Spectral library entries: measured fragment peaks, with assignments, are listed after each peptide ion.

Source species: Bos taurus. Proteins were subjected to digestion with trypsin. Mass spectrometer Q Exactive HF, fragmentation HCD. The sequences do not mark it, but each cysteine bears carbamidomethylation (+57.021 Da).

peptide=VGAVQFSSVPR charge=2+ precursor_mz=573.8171
141.74 (76)
143.12 (250) AV-CO internal
147.11 (255)
155.08 (64)
157.10 (441) b2
159.09 (76)
162.57 (55)
169.13 (171)
171.11 (107) AV internal
175.12 (302) y1
183.11 (195)
187.14 (459)
200.14 (79) a3
213.09 (69)
215.14 (136)
216.80 (629)
217.14 (121)
228.13 (999) b3
240.10 (98)
242.15 (253)
246.18 (85)
249.16 (319)
255.15 (128) y2-NH3
261.77 (63)
272.17 (356) y2
299.17 (108) AVQ internal
299.21 (357) a4
301.19 (150)
304.09 (79)
304.13 (204)
311.17 (64)
327.20 (109) b4
335.96 (66)
356.19 (100) GAVQ internal
371.24 (363) y3
386.24 (90)
406.81 (61)
426.25 (69)
458.27 (115) y4
459.26 (86)
460.25 (83) y8++
471.29 (254)
484.32 (117)
530.33 (83)
545.30 (436) y5
556.35 (746)
692.37 (813) y6
741.42 (170)
773.41 (133)
787.43 (71)
802.42 (86) y7-H2O
803.40 (148) y7-NH3
820.43 (816) y7
869.49 (179)
904.46 (180)
919.49 (152) y8
1047.55 (112) y10
1071.11 (78)
Reliability: secure, 99%

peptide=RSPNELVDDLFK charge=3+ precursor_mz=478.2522
147.11 (665) y1
173.09 (143)
175.12 (149)
185.16 (119)
191.12 (156)
197.13 (362)
199.18 (238)
201.07 (102)
201.09 (492)
216.90 (999)
219.11 (547) b4-H2O++
222.08 (105)
225.12 (135)
227.18 (285)
234.15 (510)
244.14 (197) b2
247.72 (98)
260.20 (545)
268.17 (245)
294.18 (194) y2
296.16 (165)
304.10 (183)
304.13 (189)
305.16 (171)
330.13 (219) VDD internal
332.20 (101)
344.15 (137) DDL internal
347.23 (185)
369.71 (120)
397.20 (178)
407.27 (249) y3
418.27 (471)
425.20 (168)
455.24 (469) b4
531.35 (570)
532.34 (105)
556.28 (198) a5
584.28 (951) b5
614.35 (115)
615.35 (239)
637.32 (457) y5
660.39 (224)
697.36 (215) b6
731.43 (161)
736.38 (417) y6
Reliability: secure, 99%